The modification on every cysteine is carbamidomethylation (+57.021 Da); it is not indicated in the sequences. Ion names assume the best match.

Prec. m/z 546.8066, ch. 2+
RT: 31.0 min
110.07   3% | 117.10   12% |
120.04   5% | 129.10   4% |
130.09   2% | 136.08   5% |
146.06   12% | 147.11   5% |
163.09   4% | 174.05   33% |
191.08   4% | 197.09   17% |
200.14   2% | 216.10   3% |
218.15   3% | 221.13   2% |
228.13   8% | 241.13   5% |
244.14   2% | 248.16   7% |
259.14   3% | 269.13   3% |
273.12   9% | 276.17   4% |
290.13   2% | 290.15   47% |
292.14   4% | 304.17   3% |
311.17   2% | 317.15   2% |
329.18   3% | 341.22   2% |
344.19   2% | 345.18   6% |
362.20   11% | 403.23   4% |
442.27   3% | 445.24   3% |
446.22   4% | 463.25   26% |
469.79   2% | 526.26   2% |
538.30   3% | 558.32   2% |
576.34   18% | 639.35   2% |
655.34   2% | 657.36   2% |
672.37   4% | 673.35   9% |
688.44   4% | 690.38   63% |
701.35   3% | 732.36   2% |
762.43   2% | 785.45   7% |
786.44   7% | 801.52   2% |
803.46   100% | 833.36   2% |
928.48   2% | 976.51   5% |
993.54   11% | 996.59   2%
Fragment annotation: 129.10 [y(1)-H2O], 130.09 [y(1)-NH3], 147.11 [y(1)], 200.14 [internal IN-CO], 216.10 [internal TN], 228.13 [internal IN], 248.16 [y(2)], 276.17 [internal W[Trp->Kynurenin]I-CO], 290.15 [b(2)], 304.17 [internal W[Trp->Kynurenin]I], 311.17 [internal NLT-H2O], 317.15 [internal TNT], 329.18 [internal NLT], 341.22 [internal INL], 344.19 [y(3)-H2O], 345.18 [y(3)-NH3], 362.20 [y(3)], 403.23 [b(3)], 442.27 [internal INLT], 445.24 [y(4)-H2O], 446.22 [y(4)-NH3], 463.25 [y(4)], 558.32 [y(5)-H2O], 576.34 [y(5)], 672.37 [y(6)-H2O], 673.35 [y(6)-NH3], 690.38 [y(6)], 785.45 [y(7)-H2O], 786.44 [y(7)-NH3], 803.46 [y(7)], 976.51 [y(8)-NH3], 993.54 [y(8)]
Putative IDs:
#1 VW[Trp->Kynurenin]INLTNTK [0.90]
Chemical formula: C49H81N13O15
Theoretical neutral mass: 1091.5975 Da
Share of listed intensity explained: 70%
Bond coverage: 8 of 8
Protein's organism: Flavobacterium johnsoniae
Neutral mass: 1091.599 Da

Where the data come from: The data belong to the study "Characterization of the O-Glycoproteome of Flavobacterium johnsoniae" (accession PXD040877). This sample is of Flavobacterium johnsoniae UW101 origin. Conditions of this sample: strain: UW101; extract: SDS-PAGE gel bands, trypsin digest. Proteolytic enzyme: trypsin. Tandem mass spectra were obtained on Orbitrap Fusion Lumos.